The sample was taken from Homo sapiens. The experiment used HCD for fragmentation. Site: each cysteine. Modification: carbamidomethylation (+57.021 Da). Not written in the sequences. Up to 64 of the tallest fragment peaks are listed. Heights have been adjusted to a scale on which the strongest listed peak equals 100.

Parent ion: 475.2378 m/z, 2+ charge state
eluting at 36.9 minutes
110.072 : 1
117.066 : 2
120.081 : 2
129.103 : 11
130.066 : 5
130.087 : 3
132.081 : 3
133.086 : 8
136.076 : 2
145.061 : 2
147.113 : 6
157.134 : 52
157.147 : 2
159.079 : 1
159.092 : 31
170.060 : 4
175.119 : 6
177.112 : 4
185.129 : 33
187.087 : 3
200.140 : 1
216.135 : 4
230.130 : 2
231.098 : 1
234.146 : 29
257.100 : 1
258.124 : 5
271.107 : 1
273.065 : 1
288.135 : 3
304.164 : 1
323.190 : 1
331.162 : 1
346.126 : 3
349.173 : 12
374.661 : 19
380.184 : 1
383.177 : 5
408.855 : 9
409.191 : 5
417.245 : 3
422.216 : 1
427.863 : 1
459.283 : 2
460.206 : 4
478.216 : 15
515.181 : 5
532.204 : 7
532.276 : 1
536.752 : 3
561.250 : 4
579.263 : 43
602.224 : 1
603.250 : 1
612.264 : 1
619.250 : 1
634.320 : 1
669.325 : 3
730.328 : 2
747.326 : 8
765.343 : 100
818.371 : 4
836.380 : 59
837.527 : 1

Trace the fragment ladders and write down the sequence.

The precursor appears at m/z 475.2378 with charge 2+; its neutral mass is 948.461 Da.

The y ions, taken from the C-terminus, build up from water plus a proton (19.018):
y1 147.113: +128.095 = K
y2 234.146: +87.033 = S
y3 349.173: +115.027 = D
y4 478.216: +129.043 = E
y5 579.263: +101.047 = T
y6 765.343: +186.080 = W
y7 836.380: +71.037 = A
Difference between MH+ and the last y ion: 113.09 = L/I

IAWTEDSK matches; calculated mass 948.455 Da. Note that the steps do not separate L from I.

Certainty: near certain, 99%
Annotated peaks: y1-H2O = 129.103, y1-NH3 = 130.087, y1 = 147.113, a2 = 157.134, imm. W = 159.092, b2 = 185.129, y2-H2O = 216.135, int. AW-CO = 230.130, y4-NH3++ = 231.098, y2 = 234.146, int. AW = 258.124, int. WT = 288.135, y3-H2O = 331.162, int. TED = 346.126, y3 = 349.173, y6-NH3++ = 374.661, y6++ = 383.177, y4-H2O = 460.206, y4 = 478.216, int. WTED = 532.204, y5-H2O = 561.250, y5 = 579.263, y6-H2O = 747.326, y6 = 765.343, y7-H2O = 818.371, y7 = 836.380